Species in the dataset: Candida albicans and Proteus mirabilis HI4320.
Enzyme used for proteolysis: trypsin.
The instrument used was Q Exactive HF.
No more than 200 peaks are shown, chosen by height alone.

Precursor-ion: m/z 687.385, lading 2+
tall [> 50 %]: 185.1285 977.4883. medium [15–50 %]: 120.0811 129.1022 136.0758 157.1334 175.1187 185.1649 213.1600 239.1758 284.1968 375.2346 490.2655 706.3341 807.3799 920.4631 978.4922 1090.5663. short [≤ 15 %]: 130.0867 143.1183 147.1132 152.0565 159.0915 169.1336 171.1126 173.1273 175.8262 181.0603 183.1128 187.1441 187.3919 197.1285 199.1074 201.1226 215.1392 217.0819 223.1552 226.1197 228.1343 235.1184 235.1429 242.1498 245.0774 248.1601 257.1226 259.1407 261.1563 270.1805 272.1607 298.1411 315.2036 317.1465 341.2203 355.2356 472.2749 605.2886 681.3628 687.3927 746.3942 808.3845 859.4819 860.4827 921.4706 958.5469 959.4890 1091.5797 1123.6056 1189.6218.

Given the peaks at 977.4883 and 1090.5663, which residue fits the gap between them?
With a residue mass of 113.0841, leucine or isoleucine (L/I) matches the gap of 113.0780.

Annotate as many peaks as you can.
y1 +R = 175.12; y3 +TV = 375.23; y4 +D = 490.27; y5 +D = 605.29; y6 +T = 706.33; y7 +T = 807.38; y8 +L = 920.46; y9 +G = 977.49; y10 +L = 1090.57; b2 +IA = 185.13; b3 +V = 284.20; y9-H2O = 959.49; a2 = 157.13; AV-CO internal = 143.12; AV internal = 171.11; TV-CO internal = 173.13; TV-H2O internal = 183.11; VL-CO internal = 185.16; LT-CO internal = 187.14; LT-H2O internal = 197.13; TV internal = 201.12; VL internal = 213.16; LT internal = 215.14; TD internal = 217.08; VLG internal = 270.18; GLT internal = 272.16; AVLG internal = 341.22; y7 iso1 = 808.38; y8 iso1 = 921.47; y9 iso1 = 978.49

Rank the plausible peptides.
IAVLGLTTDDTVR
Confidence: very high

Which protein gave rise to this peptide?
Protein UshA [includes: UDP-sugar hydrolase and 5'-nucleotidase] (ushA, B4F1P5, Proteus mirabilis), residues 165 to 177.